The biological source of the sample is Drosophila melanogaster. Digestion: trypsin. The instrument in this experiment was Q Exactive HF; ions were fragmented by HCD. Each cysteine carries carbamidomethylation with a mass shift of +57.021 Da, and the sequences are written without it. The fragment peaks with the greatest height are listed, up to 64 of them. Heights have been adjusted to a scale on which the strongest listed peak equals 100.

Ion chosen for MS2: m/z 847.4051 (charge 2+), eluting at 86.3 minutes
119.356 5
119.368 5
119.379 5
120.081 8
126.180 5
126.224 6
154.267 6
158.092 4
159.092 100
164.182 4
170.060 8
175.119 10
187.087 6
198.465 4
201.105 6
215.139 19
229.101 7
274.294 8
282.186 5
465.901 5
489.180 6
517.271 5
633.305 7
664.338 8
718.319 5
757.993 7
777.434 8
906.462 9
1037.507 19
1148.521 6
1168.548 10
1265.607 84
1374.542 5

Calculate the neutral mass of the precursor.
M = (m/z − 1.00728) × 2 = 1692.796 Da.

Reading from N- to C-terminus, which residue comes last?
R, that is, arginine.

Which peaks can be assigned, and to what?
120.081 -> imm(F); 158.092 -> y(1)-NH3; 159.092 -> imm(W); 175.119 -> y(1); 201.105 -> int PM-CO; 215.139 -> a(2); 229.101 -> int PM; 489.180 -> int PMME; 517.271 -> y(4); 633.305 -> y(10)²⁺; 664.338 -> y(5); 777.434 -> y(6); 906.462 -> y(7); 1037.507 -> y(8); 1168.548 -> y(9); 1265.607 -> y(10)

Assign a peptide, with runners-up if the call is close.
1) EIWPMMELFLNDR, very high

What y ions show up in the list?
y1, y4, y5, y6, y7, y8, y9 and y10.

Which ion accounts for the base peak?
The peak at m/z 159.092 is the ion imm(W), which here means the immonium ion of tryptophan.